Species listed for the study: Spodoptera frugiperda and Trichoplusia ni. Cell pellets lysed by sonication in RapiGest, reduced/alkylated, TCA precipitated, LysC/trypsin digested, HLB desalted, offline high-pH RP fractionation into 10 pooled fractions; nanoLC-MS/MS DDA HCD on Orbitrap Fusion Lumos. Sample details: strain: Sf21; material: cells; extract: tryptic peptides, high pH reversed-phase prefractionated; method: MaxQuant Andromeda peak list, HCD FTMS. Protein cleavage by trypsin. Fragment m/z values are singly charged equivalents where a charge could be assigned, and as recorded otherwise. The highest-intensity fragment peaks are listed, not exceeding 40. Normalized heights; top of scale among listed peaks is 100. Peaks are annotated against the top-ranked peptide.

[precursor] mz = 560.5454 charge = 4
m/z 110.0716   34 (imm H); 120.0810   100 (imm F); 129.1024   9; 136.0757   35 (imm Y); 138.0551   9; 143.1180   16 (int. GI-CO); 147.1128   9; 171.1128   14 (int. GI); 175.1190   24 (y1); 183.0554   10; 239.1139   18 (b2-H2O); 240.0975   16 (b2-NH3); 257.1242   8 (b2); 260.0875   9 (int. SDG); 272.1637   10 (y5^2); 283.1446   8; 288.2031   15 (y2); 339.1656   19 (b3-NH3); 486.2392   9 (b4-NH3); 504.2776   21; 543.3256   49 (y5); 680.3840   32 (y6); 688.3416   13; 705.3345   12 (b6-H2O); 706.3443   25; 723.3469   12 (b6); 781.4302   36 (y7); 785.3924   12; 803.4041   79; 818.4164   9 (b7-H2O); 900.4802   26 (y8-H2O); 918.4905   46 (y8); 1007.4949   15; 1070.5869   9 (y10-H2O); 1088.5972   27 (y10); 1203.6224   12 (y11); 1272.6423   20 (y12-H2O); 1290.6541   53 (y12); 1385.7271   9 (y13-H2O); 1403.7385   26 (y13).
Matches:
- QQVFYGIISDGIHTHPSALR, 0.99
Elemental formula: C101H155N29O29 | Calculated mass: 2238.1546 Da | Mass error: -0.9 ppm | Explained intensity: 77% | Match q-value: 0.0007 | Order not fixed by the main ion series: V3-G6, G11-I12, P16-A18